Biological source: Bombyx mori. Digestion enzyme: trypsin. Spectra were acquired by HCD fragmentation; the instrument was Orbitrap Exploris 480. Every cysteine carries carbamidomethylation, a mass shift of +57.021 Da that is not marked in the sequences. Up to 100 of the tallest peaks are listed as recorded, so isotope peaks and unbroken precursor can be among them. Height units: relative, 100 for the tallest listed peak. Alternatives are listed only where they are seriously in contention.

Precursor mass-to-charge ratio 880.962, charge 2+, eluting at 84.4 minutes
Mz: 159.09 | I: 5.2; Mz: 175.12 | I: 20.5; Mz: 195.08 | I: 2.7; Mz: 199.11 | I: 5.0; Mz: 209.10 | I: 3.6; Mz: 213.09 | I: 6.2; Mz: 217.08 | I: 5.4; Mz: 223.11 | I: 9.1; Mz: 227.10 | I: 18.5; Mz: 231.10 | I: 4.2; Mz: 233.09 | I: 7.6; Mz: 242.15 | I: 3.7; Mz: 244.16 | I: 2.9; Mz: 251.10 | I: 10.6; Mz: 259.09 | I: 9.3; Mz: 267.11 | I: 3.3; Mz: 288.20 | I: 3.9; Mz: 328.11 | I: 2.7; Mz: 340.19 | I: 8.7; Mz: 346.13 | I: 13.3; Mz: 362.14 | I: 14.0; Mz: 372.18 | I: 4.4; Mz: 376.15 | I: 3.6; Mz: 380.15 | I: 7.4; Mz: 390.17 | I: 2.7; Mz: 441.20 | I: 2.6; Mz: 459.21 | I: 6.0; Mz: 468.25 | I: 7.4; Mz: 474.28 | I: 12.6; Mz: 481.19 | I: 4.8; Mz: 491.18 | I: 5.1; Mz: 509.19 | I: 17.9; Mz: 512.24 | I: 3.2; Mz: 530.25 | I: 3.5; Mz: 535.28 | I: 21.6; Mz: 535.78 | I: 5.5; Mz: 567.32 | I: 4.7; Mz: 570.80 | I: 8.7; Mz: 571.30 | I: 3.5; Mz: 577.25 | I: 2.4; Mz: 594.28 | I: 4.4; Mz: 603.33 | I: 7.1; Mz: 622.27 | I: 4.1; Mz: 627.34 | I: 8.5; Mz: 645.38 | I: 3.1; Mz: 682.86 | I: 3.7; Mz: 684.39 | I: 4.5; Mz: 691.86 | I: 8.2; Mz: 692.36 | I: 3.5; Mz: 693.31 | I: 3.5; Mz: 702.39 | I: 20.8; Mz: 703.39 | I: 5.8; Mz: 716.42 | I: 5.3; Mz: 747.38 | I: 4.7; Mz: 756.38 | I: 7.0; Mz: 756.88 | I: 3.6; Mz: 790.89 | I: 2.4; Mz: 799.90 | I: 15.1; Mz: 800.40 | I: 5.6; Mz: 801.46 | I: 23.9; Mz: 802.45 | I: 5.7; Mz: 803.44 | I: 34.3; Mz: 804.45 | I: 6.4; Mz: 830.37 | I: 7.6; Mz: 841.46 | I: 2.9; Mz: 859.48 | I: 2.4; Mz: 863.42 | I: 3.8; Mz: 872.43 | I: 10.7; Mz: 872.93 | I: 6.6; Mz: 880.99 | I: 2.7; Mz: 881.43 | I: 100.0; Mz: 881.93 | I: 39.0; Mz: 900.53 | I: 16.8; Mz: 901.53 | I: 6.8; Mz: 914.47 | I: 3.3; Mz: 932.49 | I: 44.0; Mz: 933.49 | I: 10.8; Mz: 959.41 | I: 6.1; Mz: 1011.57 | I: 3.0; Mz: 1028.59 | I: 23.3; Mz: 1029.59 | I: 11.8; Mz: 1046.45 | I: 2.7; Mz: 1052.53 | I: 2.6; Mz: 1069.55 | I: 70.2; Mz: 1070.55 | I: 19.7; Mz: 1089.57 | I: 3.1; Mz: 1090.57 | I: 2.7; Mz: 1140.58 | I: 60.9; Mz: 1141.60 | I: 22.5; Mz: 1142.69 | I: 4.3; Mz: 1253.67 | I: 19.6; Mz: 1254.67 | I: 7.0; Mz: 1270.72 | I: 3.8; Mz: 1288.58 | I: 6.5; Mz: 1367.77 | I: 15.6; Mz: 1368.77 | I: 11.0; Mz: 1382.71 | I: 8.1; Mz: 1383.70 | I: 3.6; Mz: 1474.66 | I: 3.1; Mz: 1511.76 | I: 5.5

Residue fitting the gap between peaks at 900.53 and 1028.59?
A residue mass of 128.06, that of glutamine (Q), matches the observed gap of 128.06.

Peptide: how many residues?
16 residues in total.

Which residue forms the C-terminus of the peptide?
Arginine [R].

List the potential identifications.
ETYPEIQVVGGNVVTR, 0.99

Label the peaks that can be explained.
- 175.12: y1 +R
- 702.39: y7
- 801.46: y8 +V
- 900.53: y9 +V
- 1028.59: y10 +Q
- 1270.72: y12 +EI
- 1367.77: y13 +P
- 684.39: y13 2+
- 231.10: b2 +ET
- 213.09: b2-H2O
- 376.15: b3-H2O
- 340.19: internal-PEI
- 390.17: internal-YPE
- 468.25: internal-PEIQ
- 567.32: internal-PEIQV
- 703.39: y7 isotope
- 901.53: y9 isotope
- 1029.59: y10 isotope
- 1368.77: y13 isotope

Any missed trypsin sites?
No missed sites.

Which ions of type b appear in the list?
b2.

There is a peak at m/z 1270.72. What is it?
The peak at m/z 1270.72 is y12: the last 12 residues (EIQVVGGNVVTR), charge 1+.